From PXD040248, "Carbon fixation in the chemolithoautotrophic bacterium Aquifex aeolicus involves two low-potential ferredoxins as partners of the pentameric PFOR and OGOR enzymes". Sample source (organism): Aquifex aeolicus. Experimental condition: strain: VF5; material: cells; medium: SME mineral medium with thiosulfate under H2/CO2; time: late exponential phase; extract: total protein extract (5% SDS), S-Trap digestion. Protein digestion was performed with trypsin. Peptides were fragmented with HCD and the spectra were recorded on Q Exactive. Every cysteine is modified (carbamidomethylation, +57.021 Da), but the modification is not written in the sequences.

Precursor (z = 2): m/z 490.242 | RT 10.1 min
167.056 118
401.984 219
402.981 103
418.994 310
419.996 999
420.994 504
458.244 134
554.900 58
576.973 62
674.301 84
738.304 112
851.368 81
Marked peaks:
* 738.304 = y6
* 851.368 = y7
* 674.301 = y6-CH4SO
* 458.244 = p-CH4SO^2+
Sequence: KLEEAM(+15.99)DK
Confidence in the match: strong, 90%
Modified residues: oxidation on M6
Monoisotopic mass: 978.4692 Da
Share of listed intensity explained: 15%
Bonds covered: 2 of 7
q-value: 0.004
Taxon: Aquifex aeolicus
Precursor neutral mass: 978.469 Da